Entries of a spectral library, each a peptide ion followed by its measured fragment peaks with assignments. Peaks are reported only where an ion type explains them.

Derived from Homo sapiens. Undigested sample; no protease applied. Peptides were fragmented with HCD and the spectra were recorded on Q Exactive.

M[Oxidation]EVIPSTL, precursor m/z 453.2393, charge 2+
70.0659[78] <immonium P>
72.0815[124] <immonium V>
74.0607[124] <immonium T>
84.0451[25] <immonium E-H2O>
86.0970[1000] <immonium L/I>
102.0554[16] <immonium E>
132.1020[462] <y1+>
189.0875[14] <internal ST>
215.1390[50] <y2-H2O+>
233.1496[67] <y2+>
277.0856[47] <b2+>
348.1562[13] <a3+>
376.1534[131] <b3+>
417.2343[15] <y4+>
425.2399[15] <b4-CH4SO+>
461.2423[21] <a4+>
489.2379[87] <b4+>
568.2751[13] <b5-H2O+>
655.3119[16] <b6-H2O+>
Match confidence: good, 90%

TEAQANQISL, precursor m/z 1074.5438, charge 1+
86.0970[372] <immonium L/I>
231.0977[310] <b2+>
302.1346[178] <b3+>
314.1456[449] <internal QAN>
356.1927[303] <internal NQI>
385.1844[114] <internal AQAN>
427.2304[326] <internal ANQI>
430.1928[315] <b4+>
442.2065[119] <internal QANQ>
483.2206[175] <b5-H2O+>
501.2301[393] <b5+>
597.2606[183] <b6-H2O+>
598.2444[286] <b6-NH3+>
615.2711[426] <b6+>
725.3205[311] <b7-H2O+>
726.3044[738] <b7-NH3+>
743.3306[1000] <b7+>
838.4048[322] <b8-H2O+>
839.3902[633] <b8-NH3+>
856.4141[845] <b8+>
Match confidence: firm, 99%

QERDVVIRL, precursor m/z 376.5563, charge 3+
84.0450[156] <immonium E-H2O>
86.0970[865] <immonium L/I>
101.0712[57] <a1+>
102.0553[75] <immonium E>
132.1020[243] <y1+>
250.6811[39] <y4++>
256.1163[178] <b4-H2O++>
256.6078[95] <b4-NH3++>
265.1216[51] <b4++>
270.1925[36] <y2-H2O+>
271.1753[59] <y2-NH3+>
288.2029[291] <y2+>
370.5521[711] <prec-H2O+++>
397.1825[71] <b3-NH3+>
401.2869[1000] <y3+>
435.7794[72] <y7++>
490.2703[37] <b8-NH3++>
500.2958[91] <y8++>
500.3586[517] <y4+>
512.2104[575] <b4-NH3+>
529.2383[82] <b4+>
599.4256[86] <y5+>
611.2787[478] <b5-NH3+>
628.3033[97] <b5+>
710.3450[56] <b6-NH3+>
Match confidence: firm, 99%